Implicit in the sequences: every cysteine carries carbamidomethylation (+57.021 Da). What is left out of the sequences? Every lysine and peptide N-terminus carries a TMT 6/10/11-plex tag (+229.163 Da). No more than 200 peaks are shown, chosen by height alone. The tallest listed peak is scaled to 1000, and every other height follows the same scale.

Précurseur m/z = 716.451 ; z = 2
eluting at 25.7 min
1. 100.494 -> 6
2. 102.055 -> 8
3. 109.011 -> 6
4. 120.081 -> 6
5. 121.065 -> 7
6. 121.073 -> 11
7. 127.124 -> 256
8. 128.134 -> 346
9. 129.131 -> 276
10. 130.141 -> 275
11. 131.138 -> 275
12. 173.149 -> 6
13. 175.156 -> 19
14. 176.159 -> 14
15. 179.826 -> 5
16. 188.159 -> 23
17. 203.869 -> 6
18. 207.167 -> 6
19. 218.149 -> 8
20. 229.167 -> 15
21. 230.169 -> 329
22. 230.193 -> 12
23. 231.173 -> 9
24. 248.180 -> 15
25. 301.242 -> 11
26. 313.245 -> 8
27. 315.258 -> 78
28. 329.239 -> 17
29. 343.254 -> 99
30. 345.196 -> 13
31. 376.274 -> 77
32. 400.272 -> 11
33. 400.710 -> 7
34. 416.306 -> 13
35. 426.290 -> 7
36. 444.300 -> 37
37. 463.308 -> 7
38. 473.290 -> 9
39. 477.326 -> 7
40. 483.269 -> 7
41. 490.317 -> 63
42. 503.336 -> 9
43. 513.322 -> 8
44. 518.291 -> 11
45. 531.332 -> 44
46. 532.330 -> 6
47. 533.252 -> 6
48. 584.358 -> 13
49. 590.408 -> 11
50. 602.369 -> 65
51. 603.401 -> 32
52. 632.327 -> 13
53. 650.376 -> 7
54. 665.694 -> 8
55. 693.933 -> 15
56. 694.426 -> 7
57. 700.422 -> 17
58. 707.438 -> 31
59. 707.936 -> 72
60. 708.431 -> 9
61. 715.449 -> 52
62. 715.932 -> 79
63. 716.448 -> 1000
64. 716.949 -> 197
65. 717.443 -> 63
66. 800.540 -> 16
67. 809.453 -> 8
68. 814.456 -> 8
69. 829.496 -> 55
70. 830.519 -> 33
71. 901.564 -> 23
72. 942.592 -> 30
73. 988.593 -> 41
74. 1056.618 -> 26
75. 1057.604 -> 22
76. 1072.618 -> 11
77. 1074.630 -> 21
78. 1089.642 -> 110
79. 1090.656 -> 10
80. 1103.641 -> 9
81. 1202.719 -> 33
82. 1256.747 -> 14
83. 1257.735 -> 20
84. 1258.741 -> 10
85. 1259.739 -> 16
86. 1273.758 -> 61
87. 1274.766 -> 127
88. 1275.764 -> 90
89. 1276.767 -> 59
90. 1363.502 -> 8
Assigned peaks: [(376.274, "y1 +K"), (490.317, "y2 +N"), (603.401, "y3 +L"), (830.519, "y5 +LN"), (901.564, "y6 +A"), (988.593, "y7 +S"), (1089.642, "y8 +T"), (343.254, "b1 +I"), (444.300, "b2 +T"), (531.332, "b3 +S"), (602.369, "b4 +A"), (829.496, "b6 +LN"), (1056.618, "b8 +LN"), (473.290, "y2-NH3"), (700.422, "y4-NH3"), (1072.618, "y8-NH3"), (426.290, "b2-H2O"), (513.322, "b3-H2O"), (584.358, "b4-H2O"), (315.258, "a1"), (416.306, "a2"), (503.336, "a3"), (707.438, "p-H2O++"), (707.936, "p-NH3++"), (716.448, "p++"), (230.169, "cleaved tag"), (127.124, "tag reporter"), (128.134, "tag reporter"), (129.131, "tag reporter"), (130.141, "tag reporter"), (131.138, "tag reporter"), (231.173, "cleaved tag isotope"), (532.330, "b3 isotope"), (708.431, "p-NH3++ isotope"), (716.949, "p++ isotope")]
Possible sequences: {"ITSALNLNK": "99%"}
Formula: C58[13C]8H116N14[15N]2O18 | Monoisotopic mass: 1430.8863 Da | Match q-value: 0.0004 | Protein match: Protein transport protein Sec31A (SEC31A, Q5F3X8) | Neutral mass: 1430.887 Da

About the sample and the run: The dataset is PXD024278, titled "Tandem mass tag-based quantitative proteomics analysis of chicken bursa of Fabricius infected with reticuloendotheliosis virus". Species: Gallus gallus. Bursa ground in liquid nitrogen, TCA/acetone precipitation, SDS lysis, trypsin digestion, TMT labelling and pooling, high-pH reversed-phase fractionation into 6 fractions; nanoLC (EASY-nLC 1000) Q Exactive Plus DDA. Conditions of this sample: strain: specific-pathogen-free chicken; material: bursa of Fabricius; fraction: 5. The digestion used trypsin. MS/MS on Q Exactive Plus, fragmentation by HCD.